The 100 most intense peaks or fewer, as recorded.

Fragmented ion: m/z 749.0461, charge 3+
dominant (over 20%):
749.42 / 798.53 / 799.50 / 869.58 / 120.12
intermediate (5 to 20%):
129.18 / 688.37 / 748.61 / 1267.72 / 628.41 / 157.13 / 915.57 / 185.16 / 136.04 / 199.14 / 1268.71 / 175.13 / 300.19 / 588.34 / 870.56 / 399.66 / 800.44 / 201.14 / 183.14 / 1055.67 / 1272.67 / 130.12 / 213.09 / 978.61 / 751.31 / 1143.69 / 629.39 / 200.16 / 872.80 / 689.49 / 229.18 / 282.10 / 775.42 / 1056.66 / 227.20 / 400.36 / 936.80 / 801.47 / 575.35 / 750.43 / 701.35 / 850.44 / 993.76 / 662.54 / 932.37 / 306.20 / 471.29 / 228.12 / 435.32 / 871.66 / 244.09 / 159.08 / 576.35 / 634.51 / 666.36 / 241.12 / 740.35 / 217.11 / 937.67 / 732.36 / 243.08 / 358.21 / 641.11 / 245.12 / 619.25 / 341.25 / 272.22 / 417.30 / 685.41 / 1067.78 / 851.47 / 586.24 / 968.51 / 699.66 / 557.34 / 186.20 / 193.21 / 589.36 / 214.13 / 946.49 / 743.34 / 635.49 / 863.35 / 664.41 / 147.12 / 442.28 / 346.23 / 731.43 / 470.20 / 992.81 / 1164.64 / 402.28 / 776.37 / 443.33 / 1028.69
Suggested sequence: AIDSSYNVQPDSVAPIWNLR (near certain)
Calculated mass: 2244.1175 Da | Precursor error: -0.5 ppm | Matched intensity: 32% | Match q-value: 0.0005 | Order not shown by the fragments: A1-I2, S4-N7, P10-D11, N18-L19
Fragment annotation: Imm-Y at 136.04, a2 or y1-H2O at 157.13, Imm-W at 159.08, y1 at 175.13, b2 at 185.16, a3 at 272.22, b3 at 300.19, y3 at 402.28, y4 at 588.34, y4 13C at 589.36, y11^2 at 634.51, y5 at 701.35, precursor-H2O^3 at 743.34, b7 at 751.31, y6 at 798.53, y6 13C at 799.50, b8 at 850.44, y7 at 869.58, y7 13C at 870.56, y8 at 968.51, y9 at 1055.67, y9 13C at 1056.66, y11 at 1267.72, y11 13C at 1268.71

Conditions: The material is from Exaiptasia diaphana. Sample conditions: material: host tissue fraction (symbionts removed). The digestion used trypsin. Spectra from Orbitrap Fusion Lumos, fragmentation method HCD. Fragment m/z values are accurate only to about 0.5.